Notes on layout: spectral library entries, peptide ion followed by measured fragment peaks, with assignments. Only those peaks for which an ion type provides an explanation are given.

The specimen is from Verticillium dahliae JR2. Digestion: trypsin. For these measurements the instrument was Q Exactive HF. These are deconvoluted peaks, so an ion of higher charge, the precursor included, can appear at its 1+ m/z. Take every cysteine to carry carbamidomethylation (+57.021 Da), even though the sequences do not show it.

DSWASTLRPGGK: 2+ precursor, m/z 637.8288
129.1023 [12] "y1-H2O"; 130.0866 [5] "y1-NH3"; 147.1130 [7] "y1"; 159.0918 [100] "imm. W"; 175.0720 [6] "a2"
186.1239 [3] "y2-H2O"; 187.1442 [19] "int(TL-CO)"; 203.0661 [5] "b2"; 204.1334 [5] "y2"; 215.1388 [3] "int(TL)"
246.1231 [3] "int(SW-CO)"; 258.1232 [5] "int(WA)"; 274.1184 [5] "int(SW)"; 358.2086 [20] "y4"; 371.1353 [37] "b3-H2O"
389.1457 [21] "b3"; 442.1708 [6] "b4-H2O"; 443.7610 [4] "y9^2"; 460.1807 [7] "b4"; 514.3115 [10] "y5"
627.3936 [15] "y6"; 728.4443 [20] "y7"; 815.4742 [77] "y8"; 868.4935 [6] "y9-H2O"; 886.5106 [65] "y9"
917.4452 [12] "b8"; 1055.5642 [9] "y10-NH3"; 1072.5930 [13] "y10"; 1159.6188 [8] "y11"; 1274.6552 [41] "prec"
Reliability: secure, 99%

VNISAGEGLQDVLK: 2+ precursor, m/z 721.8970
101.0715 [4] "imm. Q"; 129.0661 [3] "int(AG)"; 129.1022 [9] "y1-H2O"; 130.0864 [4] "y1-NH3"; 147.1131 [10] "y1"
173.1288 [3] "int(IS-CO)"; 183.1130 [5] "int(IS-H2O)"; 186.1240 [8] "a2"; 187.0713 [3] "int(GE)"; 197.0923 [13] "b2-NH3"
200.1392 [13] "int(NI-CO)"; 201.1237 [6] "int(IS)"; 214.1189 [100] "b2"; 228.1346 [29] "int(NI)"; 244.0924 [3] "int(QD)"
260.1980 [7] "y2"; 297.1557 [3] "int(NIS-H2O)"; 310.1778 [3] "b3-NH3"; 315.1662 [3] "int(NIS)"; 327.2030 [12] "b3"
343.1595 [4] "int(QDV)"; 359.2653 [5] "y3"; 397.2079 [3] "b4-NH3"; 474.2930 [7] "y4"; 602.3573 [6] "y5"
715.4293 [3] "y6"; 772.4556 [19] "y7"; 901.5002 [6] "y8"; 958.5218 [36] "y9"; 1029.5579 [25] "y10"
1116.5887 [57] "y11"; 1229.6798 [13] "y12"
Reliability: secure, 99%